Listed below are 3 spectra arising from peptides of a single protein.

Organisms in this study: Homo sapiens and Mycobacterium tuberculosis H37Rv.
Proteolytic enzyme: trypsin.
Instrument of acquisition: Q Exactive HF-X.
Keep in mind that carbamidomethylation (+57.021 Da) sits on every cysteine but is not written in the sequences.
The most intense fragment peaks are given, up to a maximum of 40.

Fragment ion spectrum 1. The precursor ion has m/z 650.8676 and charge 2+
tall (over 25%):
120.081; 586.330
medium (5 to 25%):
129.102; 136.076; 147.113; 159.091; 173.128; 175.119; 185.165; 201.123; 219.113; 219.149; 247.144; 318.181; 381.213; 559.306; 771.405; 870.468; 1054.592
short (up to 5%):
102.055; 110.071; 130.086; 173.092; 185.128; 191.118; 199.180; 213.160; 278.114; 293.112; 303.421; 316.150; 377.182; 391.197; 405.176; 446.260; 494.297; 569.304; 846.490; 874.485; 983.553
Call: VFALVNYISFK
Probability correct: 99%
Other possibilities: none
Identified fragments:
y_1: 147.11
y_3: 381.21
y_4: 494.30
y_6: 771.41
y_7: 870.47
y_8: 983.55
y_9: 1054.59
b_2: 247.14
b_3: 318.18
y_1-H2O: 129.10
y_1-NH3: 130.09
a_2: 219.15
internal VNY: 377.18
internal NYI: 391.20
immonium F: 120.08
immonium Y: 136.08

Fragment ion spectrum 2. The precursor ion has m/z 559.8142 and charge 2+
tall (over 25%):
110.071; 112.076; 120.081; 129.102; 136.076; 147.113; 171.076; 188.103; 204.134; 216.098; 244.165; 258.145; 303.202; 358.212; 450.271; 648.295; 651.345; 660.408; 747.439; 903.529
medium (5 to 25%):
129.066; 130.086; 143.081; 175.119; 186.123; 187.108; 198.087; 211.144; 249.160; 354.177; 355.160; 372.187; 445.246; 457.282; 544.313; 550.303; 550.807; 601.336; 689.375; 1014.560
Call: NTK[Formyl]SPLFVGK
Probability correct: 90%
Other possibilities: none
Identified fragments:
y_1: 147.11
y_2: 204.13
y_3: 303.20
y_4: 450.27
y_6: 660.41
y_7: 747.44
y_8: 903.53
b_2: 216.10
b_3: 372.19
y_1-H2O: 129.10
y_1-NH3: 130.09
y_2-H2O: 186.12
y_2-NH3: 187.11
b_2-H2O: 198.09
b_3-H2O: 354.18
b_3-NH3: 355.16
b_6-H2O: 651.35
a_2: 188.10
precursor-H2O^2: 550.81
internal PL: 211.14
internal TK[Formyl]: 258.15
internal PLF: 358.21
internal SPLF: 445.25
internal PLFV: 457.28
immonium F: 120.08

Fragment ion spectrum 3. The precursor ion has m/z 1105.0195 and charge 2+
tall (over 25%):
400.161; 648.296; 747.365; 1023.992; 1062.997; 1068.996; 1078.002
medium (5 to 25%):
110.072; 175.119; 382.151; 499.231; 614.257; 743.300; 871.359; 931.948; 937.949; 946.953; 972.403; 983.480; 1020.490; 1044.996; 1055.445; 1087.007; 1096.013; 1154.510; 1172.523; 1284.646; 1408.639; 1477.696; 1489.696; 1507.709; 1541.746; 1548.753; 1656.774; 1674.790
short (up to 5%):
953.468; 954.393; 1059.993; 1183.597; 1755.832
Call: DFHVDEQTTVK[Hex]VPMMNR
Probability correct: 90%
Other possibilities: none
Identified fragments:
y_1: 175.12
y_5: 648.30
y_6: 747.37
b_3: 400.16
b_4: 499.23
b_5: 614.26
b_6: 743.30
b_7: 871.36
b_8: 972.40
b_10: 1172.52
y_7-NH3: 1020.49
b_3-H2O: 382.15
b_8-H2O: 954.39
b_9-H2O: 1055.45
b_10-H2O: 1154.51
precursor-H2O^2: 1096.01
immonium H: 110.07

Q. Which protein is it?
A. Alpha-1-antiproteinase (SERPINA1, P34955, Bos taurus).

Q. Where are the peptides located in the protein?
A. VFALVNYISFK (203-213), DFHVDEQTTVKVPMMNR (229-245), NTKSPLFVGK (400-409).

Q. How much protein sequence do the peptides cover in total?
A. 38 out of 416 residues (9%).